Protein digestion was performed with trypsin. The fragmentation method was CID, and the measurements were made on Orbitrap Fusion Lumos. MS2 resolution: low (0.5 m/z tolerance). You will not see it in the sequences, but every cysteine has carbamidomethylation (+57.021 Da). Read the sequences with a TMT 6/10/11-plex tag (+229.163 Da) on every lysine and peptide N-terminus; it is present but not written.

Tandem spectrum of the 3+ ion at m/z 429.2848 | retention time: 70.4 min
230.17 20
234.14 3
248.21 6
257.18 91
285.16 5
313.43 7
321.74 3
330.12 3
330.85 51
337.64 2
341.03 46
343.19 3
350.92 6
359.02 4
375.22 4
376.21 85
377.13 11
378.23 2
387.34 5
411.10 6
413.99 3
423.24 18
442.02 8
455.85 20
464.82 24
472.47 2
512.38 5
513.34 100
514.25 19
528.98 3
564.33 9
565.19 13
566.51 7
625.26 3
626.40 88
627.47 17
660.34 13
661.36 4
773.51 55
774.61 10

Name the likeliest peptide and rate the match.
{"LGIFLHK": "near certain"}

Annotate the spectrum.
y(2)++ or b(3)++ (257.18), b(4)-H2O++ (321.74), b(4)++ (330.85), b(1) (343.19), y(1) (376.21), y(1) iso1 (377.13), parent-H2O+++ (423.24), b(6)++ (455.85), y(6)++ (472.47), y(2) or b(3) (513.34), y(3) (626.40), y(3) iso1 (627.47), b(4) (660.34), b(4) iso1 (661.36), y(4) or b(5) (773.51)

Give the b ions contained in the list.
b1, b4 and b6.

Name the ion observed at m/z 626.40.
The signal at m/z 626.40 is annotated y(3): the last 3 residues (LHK), charge 1+.

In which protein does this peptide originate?
Regulator of G-protein signaling 16 (RGS16, O15492), residues 23 to 29.

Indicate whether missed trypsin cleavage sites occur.
Missed sites: 0.